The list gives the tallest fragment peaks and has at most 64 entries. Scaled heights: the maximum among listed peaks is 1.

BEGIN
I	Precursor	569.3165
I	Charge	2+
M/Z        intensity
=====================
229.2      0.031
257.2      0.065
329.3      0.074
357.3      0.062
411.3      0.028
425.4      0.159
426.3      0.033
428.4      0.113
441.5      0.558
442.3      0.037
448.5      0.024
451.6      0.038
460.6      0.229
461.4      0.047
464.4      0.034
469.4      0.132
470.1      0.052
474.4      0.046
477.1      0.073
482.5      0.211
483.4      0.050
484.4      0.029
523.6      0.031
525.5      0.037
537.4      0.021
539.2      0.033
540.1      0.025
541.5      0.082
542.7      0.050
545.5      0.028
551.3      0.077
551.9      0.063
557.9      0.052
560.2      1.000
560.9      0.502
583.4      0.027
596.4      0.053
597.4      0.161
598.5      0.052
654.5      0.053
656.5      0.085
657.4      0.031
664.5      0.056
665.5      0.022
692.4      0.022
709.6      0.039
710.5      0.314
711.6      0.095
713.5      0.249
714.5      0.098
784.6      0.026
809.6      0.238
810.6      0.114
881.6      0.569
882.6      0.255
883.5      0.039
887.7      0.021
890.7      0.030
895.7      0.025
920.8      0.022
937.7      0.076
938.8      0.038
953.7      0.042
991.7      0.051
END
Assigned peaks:
mz,ion
329.3,b3
411.3,b4-17
428.4,b4
460.6,y8-18^2
464.4,y4-18
469.4,y8^2
482.5,y4
483.4,y4 iso1
541.5,b5
560.2,parent-18^2
597.4,y5
598.5,y5 iso1
656.5,b6
657.4,b6 iso1
710.5,y6
711.6,y6 iso1
809.6,y7
810.6,y7 iso1
890.7,b8
937.7,y8
938.8,y8 iso1
991.7,b9
Plausible peptides:
1) SLQVIDPHTK, high
PTMs: none; Chemical formula: C50H84N14O16; Theoretical neutral mass: 1136.6190 Da; Mass error: -0.5 ppm; Explained intensity: 46%; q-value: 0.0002; Observed mass: 1136.618 Da; Order not fixed by the main ion series: S1-L2, P7-H8

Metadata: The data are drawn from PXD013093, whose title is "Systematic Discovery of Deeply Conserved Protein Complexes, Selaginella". Sample source (organism): Selaginella moellendorffii. Conditions of this sample: run type: fraction series; material: green tissue; extract: native protein extract, size exclusion chromatography; fraction: SEC fraction 05. Cleavage enzyme: trypsin. The instrument used was Orbitrap Fusion Lumos. Fragments were measured at unit resolution, so match them within 0.5 m/z.